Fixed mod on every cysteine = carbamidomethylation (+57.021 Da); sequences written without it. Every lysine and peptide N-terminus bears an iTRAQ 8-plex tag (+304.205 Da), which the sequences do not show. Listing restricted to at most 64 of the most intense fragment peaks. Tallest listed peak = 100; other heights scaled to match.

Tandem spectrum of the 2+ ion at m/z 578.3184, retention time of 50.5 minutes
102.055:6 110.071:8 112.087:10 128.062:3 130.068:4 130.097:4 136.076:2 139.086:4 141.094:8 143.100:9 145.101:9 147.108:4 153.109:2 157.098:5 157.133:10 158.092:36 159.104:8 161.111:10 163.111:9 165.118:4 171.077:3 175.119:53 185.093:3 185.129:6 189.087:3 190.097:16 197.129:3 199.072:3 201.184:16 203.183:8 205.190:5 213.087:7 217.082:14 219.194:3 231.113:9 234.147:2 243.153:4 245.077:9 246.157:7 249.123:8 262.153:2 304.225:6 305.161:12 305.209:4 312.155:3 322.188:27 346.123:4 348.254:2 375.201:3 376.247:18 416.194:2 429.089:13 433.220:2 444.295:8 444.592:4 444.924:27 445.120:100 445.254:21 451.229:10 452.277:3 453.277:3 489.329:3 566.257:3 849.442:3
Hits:
1) ALTDEFR - secure
Mods: only the fixed ones
Calculated mass: 1154.6238 Da
Matched intensity: 31%
Bonds covered: 6 of 6
Annotated peaks: immonium E at 102.055, immonium R-NH3 at 112.087, y1-NH3 at 158.092, y1 at 175.119, y2-NH3 at 305.161, whole tag at 305.209, y2 at 322.188, internal TDE at 346.123, a1 at 348.254, b1 at 376.247, y3-H2O at 433.220, y3 at 451.229, b2 at 489.329, y4 at 566.257

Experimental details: The sample is from Rattus rattus. Recorded for this sample: material: INS-1E insulinoma cells; strain: INS-1E. Peptides were generated by digestion with trypsin. MS instrument: LTQ Orbitrap Velos | fragmentation: HCD.